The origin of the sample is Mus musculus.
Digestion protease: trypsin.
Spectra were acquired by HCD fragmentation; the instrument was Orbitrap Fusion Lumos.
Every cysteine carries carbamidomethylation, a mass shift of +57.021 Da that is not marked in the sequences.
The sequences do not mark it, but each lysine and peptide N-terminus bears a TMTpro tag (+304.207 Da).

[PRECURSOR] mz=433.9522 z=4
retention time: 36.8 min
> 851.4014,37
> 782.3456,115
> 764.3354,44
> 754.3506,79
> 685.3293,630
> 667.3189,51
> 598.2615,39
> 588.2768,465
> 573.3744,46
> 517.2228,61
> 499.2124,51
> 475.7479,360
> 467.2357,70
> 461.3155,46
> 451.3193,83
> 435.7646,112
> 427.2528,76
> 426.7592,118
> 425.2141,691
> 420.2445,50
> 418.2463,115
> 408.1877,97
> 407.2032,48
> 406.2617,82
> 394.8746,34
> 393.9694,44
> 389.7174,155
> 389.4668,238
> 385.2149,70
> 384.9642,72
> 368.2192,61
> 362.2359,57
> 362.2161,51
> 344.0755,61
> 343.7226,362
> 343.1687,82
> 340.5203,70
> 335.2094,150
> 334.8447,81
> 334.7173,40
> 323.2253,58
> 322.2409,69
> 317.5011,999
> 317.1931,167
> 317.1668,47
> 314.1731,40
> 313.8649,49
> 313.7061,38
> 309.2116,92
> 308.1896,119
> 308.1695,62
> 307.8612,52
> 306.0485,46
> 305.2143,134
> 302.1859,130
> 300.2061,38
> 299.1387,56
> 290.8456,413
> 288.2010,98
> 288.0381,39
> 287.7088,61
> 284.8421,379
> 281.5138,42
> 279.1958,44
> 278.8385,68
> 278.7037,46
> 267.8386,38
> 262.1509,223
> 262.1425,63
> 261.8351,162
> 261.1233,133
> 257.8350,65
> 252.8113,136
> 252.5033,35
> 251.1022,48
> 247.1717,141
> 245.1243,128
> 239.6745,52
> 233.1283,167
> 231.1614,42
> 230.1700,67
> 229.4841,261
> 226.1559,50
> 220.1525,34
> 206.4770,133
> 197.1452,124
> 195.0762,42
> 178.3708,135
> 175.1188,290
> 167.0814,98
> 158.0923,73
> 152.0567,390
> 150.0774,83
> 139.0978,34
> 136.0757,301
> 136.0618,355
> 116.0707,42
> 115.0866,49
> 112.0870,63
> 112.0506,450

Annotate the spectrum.
y(3) 425.2141
y(5) 685.3293
y(4) 588.2768
b(3)-H3PO4++ 343.7226
b(5)-H3PO4++ 475.7479
imm(Y) 136.0757
y(1) 175.1188
y(2) 262.1509
whole tag 305.2143
b(2)+++ 206.4770
y(2)-NH3 245.1243
y(3)-NH3 408.1877
b(2)++ 309.2116
y(5)++ 343.1687
y(6)-H3PO4 754.3506
y(1)-NH3 158.0923
b(3)+++ 262.1425
imm(R-NH3) 112.0870
y(5)-H2O 667.3189
y(3)-H2O 407.2032
b(1) 461.3155
b(1)++ 231.1614
b(2)-H2O++ 300.2061
y(7)-H3PO4 851.4014

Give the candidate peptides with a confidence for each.
- RRS(ph)PS(ph)PYYSR - 99%

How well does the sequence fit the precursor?
Calculation gives m/z 433.9528, hence an error of -1.3 ppm.

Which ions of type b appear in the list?
b1, b2 and b3.

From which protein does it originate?
Transformer-2 protein homolog alpha (Tra2a, Q6PFR5), residues 257 to 266; number of other genes with the same peptide: 1.

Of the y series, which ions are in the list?
y1, y2, y3, y4 and y5.